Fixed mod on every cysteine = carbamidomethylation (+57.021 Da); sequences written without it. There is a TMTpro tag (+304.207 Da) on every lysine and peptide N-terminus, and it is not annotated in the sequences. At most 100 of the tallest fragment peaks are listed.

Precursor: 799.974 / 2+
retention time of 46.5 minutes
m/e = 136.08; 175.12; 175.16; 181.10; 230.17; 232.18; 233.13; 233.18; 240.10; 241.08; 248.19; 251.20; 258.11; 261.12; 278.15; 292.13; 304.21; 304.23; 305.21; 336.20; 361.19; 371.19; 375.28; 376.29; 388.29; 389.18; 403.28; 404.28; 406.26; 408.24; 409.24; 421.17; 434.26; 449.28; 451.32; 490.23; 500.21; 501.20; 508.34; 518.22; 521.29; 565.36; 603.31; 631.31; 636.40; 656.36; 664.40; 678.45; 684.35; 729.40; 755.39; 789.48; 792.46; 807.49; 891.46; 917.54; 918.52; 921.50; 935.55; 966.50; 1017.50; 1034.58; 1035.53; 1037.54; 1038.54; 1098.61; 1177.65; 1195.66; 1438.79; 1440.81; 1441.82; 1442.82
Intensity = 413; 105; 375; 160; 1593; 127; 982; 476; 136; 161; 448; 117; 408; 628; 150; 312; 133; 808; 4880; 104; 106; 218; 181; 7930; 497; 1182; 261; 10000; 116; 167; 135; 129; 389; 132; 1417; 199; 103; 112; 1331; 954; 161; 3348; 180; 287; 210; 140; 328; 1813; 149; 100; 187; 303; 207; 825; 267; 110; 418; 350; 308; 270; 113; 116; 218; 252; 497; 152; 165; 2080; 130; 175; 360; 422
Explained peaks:
ion	m/z
b1	404.28
a1	376.29
cleaved tag	305.21
y3	565.36
y8	1195.66
y4	678.45
y1	451.32
y2	508.34
int PYQ	389.18
int PY-CO	233.13
int PYQE	518.22
y5	807.49
int PY	261.12
y6-NH3	918.52
imm(Y)	136.08
int QE	258.11
b5	921.50
b3	664.40
int YQ	292.13
y6	935.55
y5-H2O	789.48
int PYQEL	631.31
int QEL	371.19
a3	636.40
b4	792.46
y8-H2O	1177.65
y7	1098.61
int QE-H2O	240.10
int YQE	421.17
b6	1034.58
y6-H2O	917.54
Candidates:
- VPYQELGGK (almost certain)
PTMs: only the fixed ones
Explained intensity: 80%
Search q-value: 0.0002
Stretches of unproven order: none

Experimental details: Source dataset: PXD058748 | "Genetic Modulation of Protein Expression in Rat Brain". In terms of species, the sample is from Rattus norvegicus. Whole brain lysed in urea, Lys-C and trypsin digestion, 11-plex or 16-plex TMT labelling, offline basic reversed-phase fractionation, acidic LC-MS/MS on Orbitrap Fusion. Experimental condition: material: whole brain. Digestion enzyme: trypsin. Instrument and fragmentation method: Orbitrap Fusion, HCD.